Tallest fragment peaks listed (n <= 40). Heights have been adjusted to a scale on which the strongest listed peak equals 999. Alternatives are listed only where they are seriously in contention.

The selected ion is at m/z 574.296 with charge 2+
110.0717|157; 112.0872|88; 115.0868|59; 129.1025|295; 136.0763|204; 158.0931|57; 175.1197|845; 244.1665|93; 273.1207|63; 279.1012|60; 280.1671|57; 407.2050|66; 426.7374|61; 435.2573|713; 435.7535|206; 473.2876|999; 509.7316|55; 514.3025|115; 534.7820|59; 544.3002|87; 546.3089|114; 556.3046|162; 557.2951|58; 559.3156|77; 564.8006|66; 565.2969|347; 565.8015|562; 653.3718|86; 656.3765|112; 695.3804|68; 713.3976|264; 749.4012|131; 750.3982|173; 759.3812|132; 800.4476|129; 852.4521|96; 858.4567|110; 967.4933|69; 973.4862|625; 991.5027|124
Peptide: YDRGPGLVDR (prob. 99%)
Chemical formula: C49H78N16O16
Calculated mass: 1146.5782 Da
Neutral mass: 1146.577 Da
What each peak is:
110.0717|157 [?]; 112.0872|88 [imm. R-NH3]; 115.0868|59 [?]; 129.1025|295 [?]; 136.0763|204 [imm. Y]; 158.0931|57 [y(1)-NH3]; 175.1197|845 [y(1)]; 244.1665|93 [?]; 273.1207|63 [y(2)-NH3]; 279.1012|60 [b(2)]; 280.1671|57 [y(5) 2+]; 407.2050|66 [a(3)]; 426.7374|61 [y(8)-NH3 2+]; 435.2573|713 [y(8) 2+]; 435.7535|206 [?]; 473.2876|999 [?]; 509.7316|55 [?]; 514.3025|115 [?]; 534.7820|59 [?]; 544.3002|87 [?]; 546.3089|114 [?]; 556.3046|162 [?]; 557.2951|58 [?]; 559.3156|77 [y(5)]; 564.8006|66 [?]; 565.2969|347 [precursor-H2O 2+]; 565.8015|562 [?]; 653.3718|86 [?]; 656.3765|112 [y(6)]; 695.3804|68 [y(7)-H2O]; 713.3976|264 [y(7)]; 749.4012|131 [?]; 750.3982|173 [?]; 759.3812|132 [b(7)]; 800.4476|129 [?]; 852.4521|96 [?]; 858.4567|110 [b(8)]; 967.4933|69 [y(9)-NH3]; 973.4862|625 [b(9)]; 991.5027|124 [?]

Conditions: Species sampled: Desulfofundulus sp. TPOSR. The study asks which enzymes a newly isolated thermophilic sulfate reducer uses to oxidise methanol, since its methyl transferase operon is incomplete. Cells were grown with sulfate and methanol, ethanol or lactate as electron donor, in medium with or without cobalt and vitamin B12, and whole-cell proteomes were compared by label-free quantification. The sample: strain: TPOSR (DSM 110707); genome: GCF_011393055.1; material: cells; treatment: lactate (20 mM) as electron donor; time: mid-exponential phase. For digestion, trypsin was used. Run on Orbitrap Exploris 480, fragmented with HCD.